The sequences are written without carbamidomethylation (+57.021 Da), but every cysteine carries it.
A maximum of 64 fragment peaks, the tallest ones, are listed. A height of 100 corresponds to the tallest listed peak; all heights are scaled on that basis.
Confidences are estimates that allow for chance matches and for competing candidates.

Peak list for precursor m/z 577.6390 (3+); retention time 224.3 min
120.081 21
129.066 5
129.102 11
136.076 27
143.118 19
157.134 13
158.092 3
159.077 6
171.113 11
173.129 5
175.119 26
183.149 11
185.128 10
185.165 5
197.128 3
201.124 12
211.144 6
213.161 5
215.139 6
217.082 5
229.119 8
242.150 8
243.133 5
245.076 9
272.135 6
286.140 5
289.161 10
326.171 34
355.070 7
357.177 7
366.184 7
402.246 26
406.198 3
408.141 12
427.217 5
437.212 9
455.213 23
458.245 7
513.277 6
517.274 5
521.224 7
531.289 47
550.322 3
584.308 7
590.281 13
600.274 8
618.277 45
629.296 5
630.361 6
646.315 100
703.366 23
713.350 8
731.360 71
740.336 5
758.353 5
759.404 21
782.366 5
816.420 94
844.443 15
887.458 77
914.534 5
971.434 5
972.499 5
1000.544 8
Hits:
* PLDEYLIAGLDEINR: 70%
* PLDEYLIAGIDEINR: 25%
Mass alone cannot separate the I and L versions.
Observed mass: 1729.895 Da
Peaks accounted for for the first candidate: 129.066 is int AG | 136.076 is immonium Y | 143.118 is int GL-28 | 157.134 is int IA-28 | 158.092 is y1-17 | 171.113 is int GL | 175.119 is y1 | 183.149 is a2 | 185.128 is int IA | 201.124 is int LD-28 | 211.144 is b2 | 215.139 is int EI-28 | 217.082 is int DE-28 | 229.119 is int LD | 242.150 is int IAG | 243.133 is int EI | 245.076 is int DE | 272.135 is y2-17 | 286.140 is int GLD | 289.161 is y2 | 326.171 is b3 | 357.177 is int EIN | 402.246 is y3 | 406.198 is int EYL | 408.141 is int DEY | 427.217 is a4 | 455.213 is b4 | 513.277 is y4-18 | 521.224 is int LDEY | 531.289 is y4 | 590.281 is a5 | 618.277 is b5 | 646.315 is y5 | 703.366 is y12(2+) | 713.350 is b6-18 | 731.360 is b6 | 759.404 is y6 | 816.420 is y7 | 844.443 is b7 | 887.458 is y8 | 972.499 is b9 | 1000.544 is y9

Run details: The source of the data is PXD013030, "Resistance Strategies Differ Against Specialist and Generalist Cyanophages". Recorded for this sample: organism: Synechococcus; treatment: cyanophage infection. The protease used was trypsin. Instrument = Q Exactive; fragmentation = HCD.